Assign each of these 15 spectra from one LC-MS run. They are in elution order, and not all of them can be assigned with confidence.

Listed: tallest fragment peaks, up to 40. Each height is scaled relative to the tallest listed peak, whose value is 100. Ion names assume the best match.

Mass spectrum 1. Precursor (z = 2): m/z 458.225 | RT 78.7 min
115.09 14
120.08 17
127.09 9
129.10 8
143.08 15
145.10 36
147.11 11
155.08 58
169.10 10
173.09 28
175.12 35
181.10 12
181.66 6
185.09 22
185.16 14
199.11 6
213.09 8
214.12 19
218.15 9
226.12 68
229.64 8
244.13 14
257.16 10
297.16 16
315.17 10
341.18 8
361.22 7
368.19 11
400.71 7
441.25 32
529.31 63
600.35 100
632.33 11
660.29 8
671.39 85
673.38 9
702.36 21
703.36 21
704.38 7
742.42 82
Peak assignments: 147.11 (y1 +K); 218.15 (y2 +A); 632.33 (y6); 703.36 (y7 +A); 400.71 (y8²⁺ +P); 213.09 (b2 +DP); 129.10 (y1-H2O); 185.09 (a2)
Plausible peptides:
1. DPADDALAK, probability 85%

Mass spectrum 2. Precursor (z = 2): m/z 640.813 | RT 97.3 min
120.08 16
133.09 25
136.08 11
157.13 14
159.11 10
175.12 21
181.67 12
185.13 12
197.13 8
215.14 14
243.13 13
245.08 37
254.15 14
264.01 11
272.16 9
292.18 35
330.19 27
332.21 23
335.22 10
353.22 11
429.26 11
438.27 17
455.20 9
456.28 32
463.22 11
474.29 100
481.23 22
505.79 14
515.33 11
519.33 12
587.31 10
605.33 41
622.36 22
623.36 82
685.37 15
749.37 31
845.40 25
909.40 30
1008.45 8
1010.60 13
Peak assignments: 175.12 (y1 +R); 749.37 (y7); 909.40 (y8 +C(+57.02)); 455.20 (y8²⁺); 1008.45 (y9 +V); 185.13 (b2 +LA); 272.16 (b3 +S); 685.37 (y7-CH4SO); 845.40 (y8-CH4SO); 254.15 (b3-H2O); 353.22 (b4-H2O); 157.13 (a2)
Plausible peptides:
1. LASVC(+57.02)GSSPVM(+15.99)R isolated at M+1, probability 85%

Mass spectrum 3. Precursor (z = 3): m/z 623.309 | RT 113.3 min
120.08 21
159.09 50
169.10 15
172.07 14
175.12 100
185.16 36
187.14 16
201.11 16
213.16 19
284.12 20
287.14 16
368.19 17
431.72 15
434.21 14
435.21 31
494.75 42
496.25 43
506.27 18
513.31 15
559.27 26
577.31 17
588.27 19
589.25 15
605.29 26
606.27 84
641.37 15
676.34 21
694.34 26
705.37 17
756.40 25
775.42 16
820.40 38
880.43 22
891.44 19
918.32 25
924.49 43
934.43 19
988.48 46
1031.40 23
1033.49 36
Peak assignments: 175.12 (y1 +R); 506.27 (y4 +LAM(+15.99)); 577.31 (y5 +A); 705.37 (y6 +Q); 820.40 (y7 +D); 891.44 (y8 +A); 988.48 (y9 +P); 494.75 (y9²⁺); 169.10 (b2 +PA); 368.19 (b4 +AQ); 496.25 (b5 +Q); 694.34 (b7 +PT); 880.43 (b8 +W); 513.31 (y5-CH4SO); 641.37 (y6-CH4SO); 756.40 (y7-CH4SO); 924.49 (y9-CH4SO); 676.34 (b7-H2O); 284.12 (PAD internal); 159.09 (immonium W)
Plausible peptides:
1. PAAQQPTWPADQALAM(+15.99)R, probability 99%

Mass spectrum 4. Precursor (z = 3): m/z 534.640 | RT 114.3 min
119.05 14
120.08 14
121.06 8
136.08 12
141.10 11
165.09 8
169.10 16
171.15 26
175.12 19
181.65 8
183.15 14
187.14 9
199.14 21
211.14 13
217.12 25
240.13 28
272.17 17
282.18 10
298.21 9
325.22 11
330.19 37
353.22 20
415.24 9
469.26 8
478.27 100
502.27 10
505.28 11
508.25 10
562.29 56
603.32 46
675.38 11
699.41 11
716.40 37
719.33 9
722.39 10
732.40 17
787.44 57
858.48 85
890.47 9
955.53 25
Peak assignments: 175.12 (y1 +R); 505.28 (y5); 562.29 (y6 +G); 675.38 (y7 +I); 732.40 (y8 +G); 890.47 (y10 +GT); 199.14 (b2 +VV); 298.21 (b3 +V); 508.25 (y12-NH3²⁺); 171.15 (a2)
Plausible peptides:
1. VVVVTAAAGTGIGSATAR isolated at M+1, probability 90%

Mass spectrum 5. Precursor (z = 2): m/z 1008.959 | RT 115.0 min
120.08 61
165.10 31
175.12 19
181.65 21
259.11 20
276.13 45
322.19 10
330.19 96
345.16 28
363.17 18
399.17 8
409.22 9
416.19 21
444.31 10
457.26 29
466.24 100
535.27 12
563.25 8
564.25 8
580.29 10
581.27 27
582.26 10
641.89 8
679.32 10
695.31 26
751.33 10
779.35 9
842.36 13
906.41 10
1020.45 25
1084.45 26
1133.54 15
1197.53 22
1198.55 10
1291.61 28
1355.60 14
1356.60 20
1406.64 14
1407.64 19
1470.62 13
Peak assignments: 175.12 (y1 +R); 322.19 (y2 +F); 409.22 (y3 +S); 466.24 (y4 +G); 581.27 (y5 +N(+0.98)); 695.31 (y6 +N); 842.36 (y7 +M(+15.99)); 1084.45 (y9 +NQ); 1197.53 (y10 +L); 1355.60 (y12 +GT); 1470.62 (y13 +D); 276.13 (b2 +FQ); 363.17 (b3 +S); 563.25 (y5-H2O); 564.25 (y5-NH3); 906.41 (y8-CH4SO); 1020.45 (y9-CH4SO); 1133.54 (y10-CH4SO); 1291.61 (y12-CH4SO); 1406.64 (y13-CH4SO); 259.11 (b2-NH3); 345.16 (b3-H2O); 416.19 (b4-H2O); 120.08 (immonium F); 1356.60 (y12 isotope); 1407.64 (y13-CH4SO isotope)
Plausible peptides:
1. FQSALDGTLNQM(+15.99)NN(+0.98)GSFR, probability 95%
2. FQSALDGTLNQM(+15.99)N(+0.98)NGSFR, probability 5%
These differ only in where the modification sits.

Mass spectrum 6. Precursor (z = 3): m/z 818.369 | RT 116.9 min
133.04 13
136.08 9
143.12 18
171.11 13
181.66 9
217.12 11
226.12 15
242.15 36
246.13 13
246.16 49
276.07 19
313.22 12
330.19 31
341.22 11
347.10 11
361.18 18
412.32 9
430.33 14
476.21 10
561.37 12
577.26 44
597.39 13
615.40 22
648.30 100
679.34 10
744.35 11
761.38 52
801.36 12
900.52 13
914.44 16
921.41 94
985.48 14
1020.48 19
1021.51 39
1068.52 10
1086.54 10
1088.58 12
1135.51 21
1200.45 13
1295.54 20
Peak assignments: 246.16 (y2 +AR); 361.18 (y3 +D); 476.21 (y4 +D); 577.26 (y5 +T); 648.30 (y6 +A); 761.38 (y7 +I); 921.41 (y8 +C(+57.02)); 1020.48 (y9 +V); 1135.51 (y10 +D); 1295.54 (y11 +C(+57.02)); 171.11 (b2 +GL); 242.15 (b3 +A); 341.22 (b4 +V); 801.36 (b9); 914.44 (b10 +L); 985.48 (b11 +A); 1086.54 (b12 +T); 744.35 (y7-NH3); 1068.52 (b12-H2O); 143.12 (a2); 313.22 (a4); 276.07 (C(+57.02)D internal); 347.10 (GC(+57.02)E internal); 133.04 (immonium C(cam))
Plausible peptides:
1. GLAVGGGC(+57.02)ELATAC(+57.02)DVC(+57.02)IATDDAR isolated at M+1, probability 99%

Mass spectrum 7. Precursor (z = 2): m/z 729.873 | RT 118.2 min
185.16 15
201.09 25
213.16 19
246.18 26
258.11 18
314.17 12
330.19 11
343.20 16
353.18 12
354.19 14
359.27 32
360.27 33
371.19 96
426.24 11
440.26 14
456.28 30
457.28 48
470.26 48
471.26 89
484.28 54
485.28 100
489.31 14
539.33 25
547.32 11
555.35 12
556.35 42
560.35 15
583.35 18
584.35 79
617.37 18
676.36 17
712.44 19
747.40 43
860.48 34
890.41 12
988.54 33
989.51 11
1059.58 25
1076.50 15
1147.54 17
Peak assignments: 1076.50 (y10); 1147.54 (y11 +A); 213.16 (b2 +LV); 185.16 (a2)
Plausible peptides:
1. LVVASVQ(+0.98)DDIDAGR, probability 30%

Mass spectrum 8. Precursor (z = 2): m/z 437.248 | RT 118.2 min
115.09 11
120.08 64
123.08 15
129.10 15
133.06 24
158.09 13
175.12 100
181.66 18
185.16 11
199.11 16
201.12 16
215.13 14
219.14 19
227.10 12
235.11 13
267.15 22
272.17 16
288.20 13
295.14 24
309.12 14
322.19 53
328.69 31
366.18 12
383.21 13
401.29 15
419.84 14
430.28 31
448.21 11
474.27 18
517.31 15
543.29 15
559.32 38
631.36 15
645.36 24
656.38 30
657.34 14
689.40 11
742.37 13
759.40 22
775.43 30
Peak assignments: 175.12 (y1 +R); 288.20 (y2 +I); 401.29 (y3 +I); 645.36 (y5 +DE); 759.40 (y6 +N); 158.09 (y1-NH3); 742.37 (y6-NH3)
Plausible peptides:
1. LNDEIIR isolated at M+1, probability 98%

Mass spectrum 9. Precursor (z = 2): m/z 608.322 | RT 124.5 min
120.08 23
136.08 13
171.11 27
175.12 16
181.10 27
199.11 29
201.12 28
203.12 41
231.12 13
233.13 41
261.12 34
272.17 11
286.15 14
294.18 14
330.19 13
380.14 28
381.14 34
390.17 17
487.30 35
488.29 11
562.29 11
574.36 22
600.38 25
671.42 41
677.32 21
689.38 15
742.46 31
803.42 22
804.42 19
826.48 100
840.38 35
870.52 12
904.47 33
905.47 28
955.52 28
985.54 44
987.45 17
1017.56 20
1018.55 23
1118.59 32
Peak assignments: 175.12 (y1 +R); 826.48 (y7); 955.52 (y8 +E); 1118.59 (y9 +Y); 261.12 (b2 +PY); 390.17 (b3 +E); 840.38 (b7-NH3); 233.13 (a2); 136.08 (immonium Y)
Plausible peptides:
1. PYEPQIEALR, probability 99%

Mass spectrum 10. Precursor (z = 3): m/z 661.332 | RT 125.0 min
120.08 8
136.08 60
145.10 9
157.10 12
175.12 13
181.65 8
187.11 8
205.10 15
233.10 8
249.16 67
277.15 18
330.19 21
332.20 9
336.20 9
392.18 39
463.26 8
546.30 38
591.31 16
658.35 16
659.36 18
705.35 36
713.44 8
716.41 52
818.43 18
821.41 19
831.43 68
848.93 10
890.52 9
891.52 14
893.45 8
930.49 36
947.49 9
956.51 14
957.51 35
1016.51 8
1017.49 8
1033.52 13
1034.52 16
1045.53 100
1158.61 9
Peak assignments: 175.12 (y1 +R); 591.31 (y5); 705.35 (y6 +N); 818.43 (y7 +L); 1033.52 (y9 +SQ); 233.10 (b2 +TM); 1016.51 (y9-NH3); 205.10 (a2); 1034.52 (y9 isotope)
Plausible peptides:
1. TMAELNSSLSQLNSTVER isolated at M+2, probability 90%

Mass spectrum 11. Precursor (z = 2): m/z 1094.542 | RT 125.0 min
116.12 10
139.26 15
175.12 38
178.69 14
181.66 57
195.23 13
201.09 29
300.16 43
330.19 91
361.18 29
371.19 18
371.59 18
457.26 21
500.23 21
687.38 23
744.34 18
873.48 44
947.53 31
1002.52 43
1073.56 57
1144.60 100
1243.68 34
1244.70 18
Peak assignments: 175.12 (y1 +R); 361.18 (y3 +AD); 687.38 (y6 +VQV); 873.48 (y8 +SV); 1002.52 (y9 +E); 1073.56 (y10 +A); 1144.60 (y11 +A); 1243.68 (y12 +V); 201.09 (b2 +AE); 300.16 (b3 +V); 371.19 (b4 +A); 500.23 (b5 +E)
Plausible peptides:
1. AEVAEVTDEVAAESVVQVADR isolated at M+1, probability 99%

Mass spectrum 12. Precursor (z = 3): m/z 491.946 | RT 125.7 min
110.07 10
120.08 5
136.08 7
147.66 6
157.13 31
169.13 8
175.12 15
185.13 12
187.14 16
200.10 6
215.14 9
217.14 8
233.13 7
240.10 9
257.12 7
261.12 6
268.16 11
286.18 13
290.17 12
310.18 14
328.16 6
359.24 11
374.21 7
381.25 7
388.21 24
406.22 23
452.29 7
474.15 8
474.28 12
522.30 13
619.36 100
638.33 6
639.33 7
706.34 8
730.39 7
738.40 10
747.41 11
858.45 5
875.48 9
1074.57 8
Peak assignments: 175.12 (y1 +R); 359.24 (y3 +LA); 522.30 (y4 +Y); 619.36 (y5 +P); 310.18 (y5²⁺); 747.41 (y6 +Q); 374.21 (y6²⁺); 875.48 (y7 +Q); 1074.57 (y9 +AQ); 185.13 (b2 +AL); 286.18 (b3 +T); 730.39 (y6-NH3); 858.45 (y7-NH3); 268.16 (b3-H2O); 381.25 (b4-H2O); 452.29 (b5-H2O); 157.13 (a2); 187.14 (LT-CO internal); 200.10 (AQ internal); 215.14 (LT internal); 233.13 (PY-CO internal); 257.12 (QQ internal); 261.12 (PY internal); 328.16 (AQQ internal); 136.08 (immonium Y)
Plausible peptides:
1. ALTLAQQQPYLAR isolated at M+1, probability 99%

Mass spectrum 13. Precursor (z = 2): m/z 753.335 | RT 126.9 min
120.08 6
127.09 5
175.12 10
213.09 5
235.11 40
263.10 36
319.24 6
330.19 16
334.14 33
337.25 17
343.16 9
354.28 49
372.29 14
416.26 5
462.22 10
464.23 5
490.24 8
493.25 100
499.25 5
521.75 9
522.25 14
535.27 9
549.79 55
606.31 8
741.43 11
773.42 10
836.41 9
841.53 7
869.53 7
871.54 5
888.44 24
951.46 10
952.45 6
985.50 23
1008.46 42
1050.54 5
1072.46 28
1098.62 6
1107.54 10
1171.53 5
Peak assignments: 175.12 (y1 +R); 535.27 (y4 +TQM); 606.31 (y5 +A); 1072.46 (y9); 1171.53 (y10 +V); 263.10 (b2 +DF); 334.14 (b3 +A); 836.41 (y7-CH4SO); 1008.46 (y9-CH4SO); 1107.54 (y10-CH4SO); 235.11 (a2); 343.16 (AVGD internal); 120.08 (immonium F)
Plausible peptides:
1. DFAVGDM(+15.99)FATQMR isolated at M+1, probability 99%

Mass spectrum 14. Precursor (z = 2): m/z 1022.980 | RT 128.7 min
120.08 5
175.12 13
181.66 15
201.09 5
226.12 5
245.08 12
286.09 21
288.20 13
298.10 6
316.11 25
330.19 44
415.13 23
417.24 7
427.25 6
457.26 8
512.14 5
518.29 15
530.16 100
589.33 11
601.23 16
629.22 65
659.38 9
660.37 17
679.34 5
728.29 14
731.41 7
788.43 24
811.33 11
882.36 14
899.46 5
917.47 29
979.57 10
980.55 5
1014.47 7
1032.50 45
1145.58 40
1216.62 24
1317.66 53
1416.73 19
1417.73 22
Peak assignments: 175.12 (y1 +R); 288.20 (y2 +L); 417.24 (y3 +E); 518.29 (y4 +T); 589.33 (y5 +A); 660.37 (y6 +A); 731.41 (y7 +A); 788.43 (y8 +G); 917.47 (y9 +E); 1032.50 (y10 +D); 1145.58 (y11 +L); 1216.62 (y12 +A); 1317.66 (y13 +T); 1416.73 (y14 +V); 286.09 (b3 +C(+39.99)AA); 415.13 (b4 +E); 530.16 (b5 +D); 629.22 (b6 +V); 728.29 (b7 +V); 899.46 (y9-H2O); 512.14 (b5-H2O); 811.33 (b8-H2O); 882.36 (b9-H2O); 601.23 (a6); 1014.47 (precursor-NH3²⁺); 201.09 (AE internal); 245.08 (ED internal); 298.10 (AED-H2O internal); 316.11 (AED internal); 1417.73 (y14 isotope)
Plausible peptides:
1. C(+39.99)AAEDVVTALDEGAAATELR, probability 70%

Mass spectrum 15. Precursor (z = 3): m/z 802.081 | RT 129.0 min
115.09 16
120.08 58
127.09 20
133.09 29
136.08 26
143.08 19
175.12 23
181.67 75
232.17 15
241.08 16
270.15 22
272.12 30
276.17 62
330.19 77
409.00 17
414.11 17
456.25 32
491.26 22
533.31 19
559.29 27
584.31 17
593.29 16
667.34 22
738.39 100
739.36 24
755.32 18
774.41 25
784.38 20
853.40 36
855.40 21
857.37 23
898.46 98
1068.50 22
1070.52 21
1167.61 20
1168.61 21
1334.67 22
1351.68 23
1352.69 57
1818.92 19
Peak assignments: 175.12 (y1 +R); 276.17 (y2 +T); 559.29 (y5 +PAD); 898.46 (y8 +PEL); 1167.61 (y11 +PAT); 584.31 (y11²⁺); 1351.68 (y13 +PS); 784.38 (y7-NH3); 491.26 (y9-H2O²⁺); 1334.67 (y13-NH3); 667.34 (y13-H2O²⁺); 456.25 (b5-CH4SO); 270.15 (PAT internal); 136.08 (immonium Y); 1168.61 (y11 isotope); 1352.69 (y13 isotope)
Plausible peptides:
1. M(+15.99)IASTYLGVVPSPATPELPADTR isolated at M+2, probability 90%

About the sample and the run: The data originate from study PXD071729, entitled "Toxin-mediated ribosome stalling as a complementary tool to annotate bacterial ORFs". The material is from Mycobacterium tuberculosis H37Rv. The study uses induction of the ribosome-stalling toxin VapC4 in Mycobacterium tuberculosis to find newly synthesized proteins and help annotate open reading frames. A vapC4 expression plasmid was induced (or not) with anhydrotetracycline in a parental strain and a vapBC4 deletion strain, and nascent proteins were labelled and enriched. Proteins were digested with trypsin. Note that the instrument was Orbitrap Eclipse.